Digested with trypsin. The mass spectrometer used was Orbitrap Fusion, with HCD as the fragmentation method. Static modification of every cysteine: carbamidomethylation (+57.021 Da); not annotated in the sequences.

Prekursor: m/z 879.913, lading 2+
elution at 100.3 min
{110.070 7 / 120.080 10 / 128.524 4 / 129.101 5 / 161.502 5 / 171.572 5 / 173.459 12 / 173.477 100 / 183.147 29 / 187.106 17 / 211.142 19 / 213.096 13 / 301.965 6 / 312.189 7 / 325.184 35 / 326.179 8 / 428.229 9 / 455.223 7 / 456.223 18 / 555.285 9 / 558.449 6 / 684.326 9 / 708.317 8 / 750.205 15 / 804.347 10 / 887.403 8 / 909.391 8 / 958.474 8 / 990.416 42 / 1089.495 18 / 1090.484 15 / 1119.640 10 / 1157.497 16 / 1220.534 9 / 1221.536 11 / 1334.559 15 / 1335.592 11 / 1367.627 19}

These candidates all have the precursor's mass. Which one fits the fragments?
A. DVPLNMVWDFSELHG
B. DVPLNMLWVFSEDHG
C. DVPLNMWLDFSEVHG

A, i.e. DVPLNMVWDFSELHG. How many b and y ions match? 8 for A, 4 for B and 4 for C.

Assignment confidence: 0.99
Matched peaks: 110.070 = imm(H) | 120.080 = imm(F) | 187.106 = a(2) | 213.096 = y(2) | 325.184 = int PLN | 326.179 = y(3) | 455.223 = y(4) | 456.223 = int PLNM | 804.347 = y(7) | 990.416 = y(8) | 1089.495 = y(9) | 1220.534 = y(10) | 1221.536 = y(10) 13C | 1334.559 = y(11)